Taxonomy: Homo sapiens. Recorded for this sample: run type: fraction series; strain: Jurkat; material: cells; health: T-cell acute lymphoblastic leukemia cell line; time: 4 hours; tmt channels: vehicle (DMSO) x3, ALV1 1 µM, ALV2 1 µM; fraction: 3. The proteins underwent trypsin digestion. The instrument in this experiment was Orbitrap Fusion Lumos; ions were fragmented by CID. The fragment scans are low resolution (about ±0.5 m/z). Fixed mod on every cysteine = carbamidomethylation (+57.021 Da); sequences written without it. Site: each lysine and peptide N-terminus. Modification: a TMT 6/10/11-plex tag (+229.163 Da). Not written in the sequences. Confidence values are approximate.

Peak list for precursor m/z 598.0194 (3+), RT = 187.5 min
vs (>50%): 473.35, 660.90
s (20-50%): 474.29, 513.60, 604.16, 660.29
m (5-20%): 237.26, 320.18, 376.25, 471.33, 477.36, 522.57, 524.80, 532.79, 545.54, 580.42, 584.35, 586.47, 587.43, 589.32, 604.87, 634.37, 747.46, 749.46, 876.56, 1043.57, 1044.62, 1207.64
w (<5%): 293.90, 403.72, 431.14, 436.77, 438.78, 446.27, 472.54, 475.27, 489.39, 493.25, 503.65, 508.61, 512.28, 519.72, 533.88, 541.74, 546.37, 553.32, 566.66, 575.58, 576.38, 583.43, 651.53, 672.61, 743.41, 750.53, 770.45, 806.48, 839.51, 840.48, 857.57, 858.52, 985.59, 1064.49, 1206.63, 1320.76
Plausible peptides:
1) QLLDASWYLPK, probability 99%
Monoisotopic mass: 1791.0337 Da; Error: +1.5 ppm; Share of listed intensity explained: 48%; Backbone bonds with an ion: 8 of 10; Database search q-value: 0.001; From protein: 3-mercaptopyruvate sulfurtransferase (MPST, P25325); Location: 30-40; Species: Homo sapiens; Measured neutral mass: 1791.036 Da; Termini: one end was not made by the enzyme; Residues the ladder does not order: Q1-L2, D4-A5
Marked peaks:
- y2+, 473.35
- b8++, 604.16
- y2+ 13C, 474.29
- b9++, 660.29
- b7-H2O++, 513.60
- y3+, 586.47
- b3+, 584.35
- y1+, 376.25
- b7+, 1043.57
- y2++, 237.26
- y3+ 13C, 587.43
- b2+, 471.33
- y4+, 749.46
- y8++, 604.87
- b6-H2O+, 839.51
- b6+, 857.57
- b5+, 770.45
- b8+, 1206.63